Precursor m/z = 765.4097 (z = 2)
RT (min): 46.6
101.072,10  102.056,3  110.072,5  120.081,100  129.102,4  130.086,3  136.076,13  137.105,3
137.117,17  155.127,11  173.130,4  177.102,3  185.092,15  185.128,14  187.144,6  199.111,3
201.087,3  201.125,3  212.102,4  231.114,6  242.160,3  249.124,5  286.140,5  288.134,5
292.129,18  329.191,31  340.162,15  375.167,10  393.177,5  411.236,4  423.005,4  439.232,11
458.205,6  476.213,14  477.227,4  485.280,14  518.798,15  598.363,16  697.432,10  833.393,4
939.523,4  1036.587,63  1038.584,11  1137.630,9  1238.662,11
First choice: SGFTTPNQVLGVSSK[Label:13C(6)15N(2)]
How sure: firm
Modifications: a heavy SILAC label on K15; Chemical formula: C60[13C]6H108N16[15N]2O23; Matched intensity: 75%; Bond coverage: 10 of 14; Protein match: Microsomal triglyceride transfer protein large subunit (MTTP, P55157); Measured neutral mass: 1528.805 Da; Residues the ladder does not order: S1-F3, N7-Q8, G11-V12
Labelled peaks: y1 (155.127), y2 (242.160), y3 (329.191), y5 (485.280), y6 (598.363), y7 (697.432), y9 (939.523), y10 (1036.587), y10++ (518.798), y11 (1137.630), b3 (292.129), b4 (393.177), y1-H2O (137.117), y4-NH3 (411.236), b4-H2O (375.167), b5-H2O (476.213), int. PN (212.102), int. FT-H2O (231.114), int. FT (249.124), int. PNQ (340.162), int. PNQV (439.232), immonium Q (101.072), immonium F (120.081)

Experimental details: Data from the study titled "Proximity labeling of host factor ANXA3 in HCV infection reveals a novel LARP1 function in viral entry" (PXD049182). Recorded for this sample: organism: Homo sapiens; hepatitis C virus; strain: Huh7.5; material: cell lysate streptavidin pull-down; extract: biotinylated proteins, streptavidin enrichment, in-gel trypsin digest. Cleavage enzyme: trypsin. Acquired on Q Exactive with HCD.